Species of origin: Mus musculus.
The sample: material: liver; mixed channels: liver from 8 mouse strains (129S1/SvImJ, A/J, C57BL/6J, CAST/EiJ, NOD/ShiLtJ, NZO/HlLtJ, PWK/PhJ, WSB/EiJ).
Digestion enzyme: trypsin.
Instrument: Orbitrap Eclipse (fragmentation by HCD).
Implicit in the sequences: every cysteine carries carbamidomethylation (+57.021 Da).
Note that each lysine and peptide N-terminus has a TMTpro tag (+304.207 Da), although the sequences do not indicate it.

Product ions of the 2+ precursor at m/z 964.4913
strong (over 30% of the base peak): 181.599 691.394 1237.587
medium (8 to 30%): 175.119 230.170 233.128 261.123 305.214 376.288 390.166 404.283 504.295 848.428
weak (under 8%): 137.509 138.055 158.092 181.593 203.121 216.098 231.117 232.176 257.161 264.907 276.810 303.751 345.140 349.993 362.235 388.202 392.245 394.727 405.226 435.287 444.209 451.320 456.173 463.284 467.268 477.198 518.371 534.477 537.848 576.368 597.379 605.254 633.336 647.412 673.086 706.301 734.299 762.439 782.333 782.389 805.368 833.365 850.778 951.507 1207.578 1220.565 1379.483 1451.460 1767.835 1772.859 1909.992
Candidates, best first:
1. GTLDPYESQEVMVR | high, 99%
Modifications: only the fixed ones; Explained intensity: 64%; Protein: Platelet-activating factor acetylhydrolase 2, cytoplasmic (Pafah2, Q8VDG7); Position in protein: 336-349; Precursor neutral mass: 1926.968 Da
Labelled peaks: y1-NH3 at 158.09 | y1 at 175.12 | internal VM-CO at 203.12 | internal SQ at 216.10 | internal VM at 231.12 | internal PY-CO at 233.13 | y2-NH3 at 257.16 | internal PY at 261.12 | whole tag at 305.21 | internal ESQ at 345.14 | b1 at 362.24 | y3-NH3 at 388.20 | internal PYE at 390.17 | y3 at 405.23 | a2 at 435.29 | internal SQEV at 444.21 | b2 at 463.28 | internal PYES at 477.20 | y4 at 504.30 | b3 at 576.37 | internal PYESQ at 605.25 | y5 at 633.34 | b4 at 691.39 | internal PYESQE at 734.30 | y7 at 848.43 | b6 at 951.51 | y10-NH3 at 1220.57 | y10 at 1237.59